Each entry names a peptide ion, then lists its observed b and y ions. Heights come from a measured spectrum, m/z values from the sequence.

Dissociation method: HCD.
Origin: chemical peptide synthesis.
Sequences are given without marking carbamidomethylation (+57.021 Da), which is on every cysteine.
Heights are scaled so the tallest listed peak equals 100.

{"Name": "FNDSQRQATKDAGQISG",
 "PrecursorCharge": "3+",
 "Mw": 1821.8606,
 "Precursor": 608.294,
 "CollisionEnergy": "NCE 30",
 "peakList": [[163.071,93,"y2"],[262.119,20,"b2"],[276.155,8,"y3"],[377.146,7,"b3"],[474.220,8,"b8++"],[646.305,10,"b11++"],[710.334,8,"b13++"],[723.868,7,"y14++"],[748.337,6,"b6"],[774.363,100,"b14++"],[781.382,14,"y15++"],[830.906,28,"b15++"],[838.403,9,"y16++"],[876.396,7,"b7"],[947.433,16,"b8"],[1048.481,19,"b9"]]}

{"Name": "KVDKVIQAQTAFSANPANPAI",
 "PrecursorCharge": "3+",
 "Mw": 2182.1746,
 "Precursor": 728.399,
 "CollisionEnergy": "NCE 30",
 "peakList": [[132.102,3,"y1"],[203.139,10,"y2"],[300.192,100,"y3"],[343.198,5,"b3"],[414.235,12,"y4"],[505.803,3,"b9++"],[570.361,5,"b5"],[582.325,8,"y6"],[591.846,5,"b11++"],[665.380,8,"b12++"],[683.445,8,"b6"],[708.896,7,"b13++"],[744.414,12,"b14++"],[801.436,58,"b15++"],[811.504,5,"b7"],[849.962,5,"b16++"],[882.541,5,"b8"],[885.481,10,"b17++"],[942.502,27,"b18++"],[1010.599,5,"b9"],[1111.647,2,"b10"],[1182.684,3,"b11"],[1329.753,3,"b12"],[1487.822,3,"b14"],[1601.865,5,"b15"]]}

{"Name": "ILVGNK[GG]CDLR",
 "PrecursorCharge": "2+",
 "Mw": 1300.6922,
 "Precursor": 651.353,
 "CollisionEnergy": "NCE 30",
 "peakList": [[175.119,13,"y1"],[227.175,64,"b2"],[288.203,32,"y2"],[326.244,4,"b3"],[403.230,4,"y3"],[460.224,9,"y6++"],[488.735,20,"y7++"],[538.269,54,"y8++"],[563.261,14,"y4"],[594.811,18,"y9++"],[805.398,13,"y5"],[919.441,11,"y6"],[976.463,100,"y7"],[1014.504,6,"b8"],[1075.531,72,"y8"],[1188.615,5,"y9"]]}

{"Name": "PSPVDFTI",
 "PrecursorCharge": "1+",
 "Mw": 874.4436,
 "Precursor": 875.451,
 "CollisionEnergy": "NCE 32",
 "peakList": [[185.092,35,"b2"],[233.150,17,"y2"],[282.145,14,"b3"],[381.213,47,"b4"],[495.245,4,"y4"],[496.240,71,"b5"],[643.309,36,"b6"],[691.366,100,"y6"],[744.356,19,"b7"],[778.398,13,"y7"]]}

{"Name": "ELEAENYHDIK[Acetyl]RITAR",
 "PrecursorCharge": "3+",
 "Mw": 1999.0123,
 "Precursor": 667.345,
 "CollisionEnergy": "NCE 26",
 "peakList": [[243.134,11,"b2"],[372.177,4,"b3"],[450.293,7,"y7++"],[507.806,7,"y8++"],[576.336,13,"y9++"],[657.867,17,"y10++"],[714.889,34,"y11++"],[779.410,34,"y12++"],[814.929,53,"y13++"],[879.450,100,"y14++"],[935.992,2,"y15++"]]}

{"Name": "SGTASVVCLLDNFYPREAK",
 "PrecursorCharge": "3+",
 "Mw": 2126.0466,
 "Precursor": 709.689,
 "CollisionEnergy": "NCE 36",
 "peakList": [[145.061,18,"b2"],[147.113,11,"y1"],[218.150,19,"y2"],[246.108,37,"b3"],[300.677,4,"y5++"],[317.146,7,"b4"],[347.193,7,"y3"],[382.208,4,"y6++"],[404.178,3,"b5"],[455.743,2,"y7++"],[512.764,5,"y8++"],[570.278,6,"y9++"],[600.346,100,"y5"],[626.820,8,"y10++"],[683.362,8,"y11++"],[763.410,64,"y6"],[812.911,18,"y13++"],[862.445,5,"y14++"],[905.961,7,"y15++"],[910.478,26,"y7"],[941.480,3,"y16++"],[1024.521,55,"y8"],[1139.548,69,"y9"],[1252.632,46,"y10"],[1365.716,21,"y11"],[1525.747,15,"y12"],[1624.815,3,"y13"]]}

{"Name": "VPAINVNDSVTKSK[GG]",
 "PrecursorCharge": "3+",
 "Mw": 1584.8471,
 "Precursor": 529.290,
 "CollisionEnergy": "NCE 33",
 "peakList": [[197.128,11,"b2"],[261.156,12,"y1"],[268.166,16,"b3"],[289.169,4,"y4++"],[348.188,34,"y2"],[381.250,14,"b4"],[476.283,20,"y3"],[495.293,52,"b5"],[577.330,100,"y4"],[594.361,28,"b6"],[676.399,30,"y5"],[708.404,13,"b7"],[763.431,19,"y6"],[823.431,33,"b8"],[878.458,19,"y7"],[910.463,14,"b9"],[992.501,9,"y8"],[1091.569,6,"y9"],[1205.612,3,"y10"]]}

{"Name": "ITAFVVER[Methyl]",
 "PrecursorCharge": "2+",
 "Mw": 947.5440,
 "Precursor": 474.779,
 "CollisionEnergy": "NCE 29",
 "peakList": [[189.135,13,"y1"],[215.139,26,"b2"],[286.176,3,"b3"],[318.177,7,"y2"],[332.195,3,"y5++"],[417.246,25,"y3"],[516.314,37,"y4"],[663.382,45,"y5"],[734.420,100,"y6"],[835.467,48,"y7"]]}

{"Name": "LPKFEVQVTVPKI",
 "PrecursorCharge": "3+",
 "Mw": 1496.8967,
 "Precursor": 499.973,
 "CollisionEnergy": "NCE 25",
 "peakList": [[132.102,5,"y1"],[211.144,3,"b2"],[260.197,5,"y2"],[279.186,5,"y5++"],[308.179,2,"b5++"],[328.721,7,"y6++"],[339.239,3,"b3"],[357.250,100,"y3"],[357.713,10,"b6++"],[392.750,5,"y7++"],[421.742,38,"b7++"],[456.318,18,"y4"],[471.276,15,"b8++"],[521.800,6,"b9++"],[557.366,58,"y5"],[571.334,1,"b10++"],[615.350,13,"b5"],[644.387,10,"y11++"],[656.434,44,"y6"],[683.908,4,"b12++"],[692.914,54,"y12++"],[714.419,21,"b6"],[784.493,8,"y7"],[842.477,28,"b7"],[941.545,5,"b8"],[1159.672,2,"y10"]]}

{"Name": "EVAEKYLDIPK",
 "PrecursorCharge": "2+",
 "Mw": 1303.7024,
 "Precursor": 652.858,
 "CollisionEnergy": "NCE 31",
 "peakList": [[147.113,23,"y1"],[229.118,9,"b2"],[244.166,100,"y2"],[300.155,4,"b3"],[357.250,18,"y3"],[429.198,3,"b4"],[438.763,4,"y7++"],[472.277,4,"y4"],[538.803,13,"y9++"],[557.293,4,"b5"],[585.361,3,"y5"],[588.337,6,"y10++"],[720.356,6,"b6"],[748.424,11,"y6"],[833.440,9,"b7"],[876.519,8,"y7"],[948.467,9,"b8"],[1005.562,4,"y8"],[1061.551,8,"b9"],[1076.599,8,"y9"]]}